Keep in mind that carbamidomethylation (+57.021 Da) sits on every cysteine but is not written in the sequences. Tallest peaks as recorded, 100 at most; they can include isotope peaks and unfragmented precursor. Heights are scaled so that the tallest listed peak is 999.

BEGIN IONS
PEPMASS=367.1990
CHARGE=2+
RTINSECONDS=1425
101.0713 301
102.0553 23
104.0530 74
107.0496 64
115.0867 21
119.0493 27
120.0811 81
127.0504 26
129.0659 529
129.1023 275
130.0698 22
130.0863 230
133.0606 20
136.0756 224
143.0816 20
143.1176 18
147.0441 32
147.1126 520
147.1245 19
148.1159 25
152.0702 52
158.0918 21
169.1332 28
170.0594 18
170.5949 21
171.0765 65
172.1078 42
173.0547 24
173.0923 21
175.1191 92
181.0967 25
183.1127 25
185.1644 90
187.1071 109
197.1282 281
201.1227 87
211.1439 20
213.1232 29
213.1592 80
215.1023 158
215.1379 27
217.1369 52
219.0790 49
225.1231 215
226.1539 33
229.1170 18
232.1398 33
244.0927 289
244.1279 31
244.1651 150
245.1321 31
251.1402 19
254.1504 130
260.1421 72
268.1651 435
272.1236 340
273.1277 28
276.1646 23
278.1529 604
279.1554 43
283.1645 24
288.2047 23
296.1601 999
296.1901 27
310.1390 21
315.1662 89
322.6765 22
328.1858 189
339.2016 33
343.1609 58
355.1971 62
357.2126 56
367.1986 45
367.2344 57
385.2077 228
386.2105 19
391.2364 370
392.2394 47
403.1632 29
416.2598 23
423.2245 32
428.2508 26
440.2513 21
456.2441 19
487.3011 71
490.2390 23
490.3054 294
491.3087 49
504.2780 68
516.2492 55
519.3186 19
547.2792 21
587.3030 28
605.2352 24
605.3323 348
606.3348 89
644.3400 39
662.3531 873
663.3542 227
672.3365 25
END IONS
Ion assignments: a2 at 101.0713 | imm M at 104.0530 | b2 at 129.0659 | y1-H2O at 129.1023 | b2 isotope at 130.0698 | y1-NH3 at 130.0863 | y1 at 147.1126 | y1 isotope at 148.1159 | GD internal at 173.0547 | VL-CO internal at 185.1644 | DV-CO internal at 187.1071 | VL internal at 213.1592 | DV internal at 215.1023 | LM-CO internal at 217.1369 | b3 at 244.0927 | LM internal at 245.1321 | y2-H2O at 260.1421 | GDV internal at 272.1236 | GDV internal isotope at 273.1277 | y2 at 278.1529 | y2 isotope at 279.1554 | a4 at 315.1662 | y6-H2O^2+ at 322.6765 | DVL internal at 328.1858 | b4 at 343.1609 | prec^2+ at 367.1986 | GDVL internal at 385.2077 | GDVL internal isotope at 386.2105 | y3 at 391.2364 | y3 isotope at 392.2394 | a5 at 428.2508 | b5 at 456.2441 | y4 at 490.3054 | y4 isotope at 491.3087 | y5 at 605.3323 | y5 isotope at 606.3348 | y6-H2O at 644.3400 | y6 at 662.3531 | y6 isotope at 663.3542
Assignment: AGDVLMK [high, 99%]
Modified residues: none; Chemical formula: C31H56N8O10S; Calculated mass: 732.3840 Da; Precursor error: -0.8 ppm; Intensity explained: 62%; Bond coverage: 6 of 6; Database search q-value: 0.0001; Observed mass: 732.383 Da; Residues whose order the peaks leave open: none

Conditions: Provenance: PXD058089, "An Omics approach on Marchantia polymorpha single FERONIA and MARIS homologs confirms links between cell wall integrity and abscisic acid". organism=Marchantia polymorpha. The peptides result from digestion with trypsin. Acquisition details: instrument Q Exactive Plus, fragmentation HCD.